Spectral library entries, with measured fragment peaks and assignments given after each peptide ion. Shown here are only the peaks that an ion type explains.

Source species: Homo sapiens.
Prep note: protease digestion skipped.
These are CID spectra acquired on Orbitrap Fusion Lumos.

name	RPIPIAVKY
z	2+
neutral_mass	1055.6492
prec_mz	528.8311
875.58[7] = b8
747.49[100] = b7
719.49[5] = a7
648.42[24] = b6
577.38[5] = b5
310.18[15] = y2
282.18[2] = int(PIA)
182.08[3] = y1
Conf.: very high, 98%

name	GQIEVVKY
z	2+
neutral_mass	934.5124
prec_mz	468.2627
754.44[83] = b7
750.44[55] = y6
637.35[32] = y5
626.35[100] = b6
609.33[17] = b6-NH3
527.28[19] = b5
508.31[8] = y4
428.22[7] = b4
377.73[9] = b7++
310.18[69] = y2
299.17[7] = b3
186.09[27] = b2
182.08[52] = y1
Conf.: very high, 99%